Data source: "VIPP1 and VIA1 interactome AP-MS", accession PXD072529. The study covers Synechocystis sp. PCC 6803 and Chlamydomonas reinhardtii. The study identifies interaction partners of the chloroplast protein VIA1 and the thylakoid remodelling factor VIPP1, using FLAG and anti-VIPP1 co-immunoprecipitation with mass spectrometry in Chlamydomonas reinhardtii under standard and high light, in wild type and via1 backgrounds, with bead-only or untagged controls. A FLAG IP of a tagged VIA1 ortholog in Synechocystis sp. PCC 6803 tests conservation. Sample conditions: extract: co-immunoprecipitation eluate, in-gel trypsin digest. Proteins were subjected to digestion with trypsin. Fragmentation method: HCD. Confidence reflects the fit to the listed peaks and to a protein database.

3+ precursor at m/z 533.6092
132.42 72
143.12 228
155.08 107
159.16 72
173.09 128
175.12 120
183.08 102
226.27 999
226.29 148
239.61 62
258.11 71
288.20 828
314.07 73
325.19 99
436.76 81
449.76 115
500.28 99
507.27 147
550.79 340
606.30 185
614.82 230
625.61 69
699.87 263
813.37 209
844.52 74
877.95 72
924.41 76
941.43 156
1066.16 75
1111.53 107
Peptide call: EAGLQSN(+0.98)RLEPDLR
Probability: 98%
Formula: C66H111N21O25 | Error: -0.1 ppm | Explained intensity: 49% | Bond coverage: 9 of 13 | Protein: Iron-sulfur cluster biosynthesis family (CHLRE_07g338350v5, A0A2K3DKE5) | Position in protein: 109-122 | Observed mass: 1597.806 Da
Fragment assignments: 288.20 y(2), 550.79 y(9)++, 699.87 y(12)++, 614.82 y(10)++, 606.30 y(10)-NH3++, 507.27 y(8)++, 173.09 a(2), 175.12 y(1), 449.76 y(7)++, 183.08 b(2)-H2O, 500.28 y(4), 258.11 b(3)